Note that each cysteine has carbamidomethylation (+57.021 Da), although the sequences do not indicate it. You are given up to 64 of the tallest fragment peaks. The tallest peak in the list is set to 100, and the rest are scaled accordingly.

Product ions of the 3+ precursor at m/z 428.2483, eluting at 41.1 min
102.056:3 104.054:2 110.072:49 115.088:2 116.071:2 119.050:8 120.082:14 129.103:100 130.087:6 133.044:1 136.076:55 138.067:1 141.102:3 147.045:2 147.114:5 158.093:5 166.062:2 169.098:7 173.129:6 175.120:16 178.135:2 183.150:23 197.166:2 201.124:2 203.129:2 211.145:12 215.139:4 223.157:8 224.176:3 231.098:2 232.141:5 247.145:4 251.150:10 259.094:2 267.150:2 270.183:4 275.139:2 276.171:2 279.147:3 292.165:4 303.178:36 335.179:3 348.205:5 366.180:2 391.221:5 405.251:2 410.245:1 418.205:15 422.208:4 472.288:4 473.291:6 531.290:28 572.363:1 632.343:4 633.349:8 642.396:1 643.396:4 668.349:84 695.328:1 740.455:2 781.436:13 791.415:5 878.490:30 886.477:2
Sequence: YKLPIHLDGAR (high)
Modified residues: none
Theoretical neutral mass: 1281.7194 Da
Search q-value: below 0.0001
Neutral mass: 1281.723 Da
Labelled peaks: y(1) = 175.12; y(3) = 303.18; y(4) = 418.21; y(5) = 531.29; y(6) = 668.35; y(7) = 781.44; y(7)++ = 391.22; y(8) = 878.49; b(2) = 292.17; b(3) = 405.25; b(3)++ = 203.13; y(1)-NH3 = 158.09; b(2)-NH3 = 275.14; internal LP-CO = 183.15; internal LP = 211.15; internal IH-CO = 223.16; internal IH = 251.15; internal PIH = 348.21; internal HLD = 366.18; immonium H = 110.07; immonium Y = 136.08

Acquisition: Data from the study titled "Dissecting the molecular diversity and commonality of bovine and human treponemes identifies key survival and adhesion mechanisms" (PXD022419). Sample details: material: cell pellet. Proteins were digested with trypsin. Instrument | Q Exactive.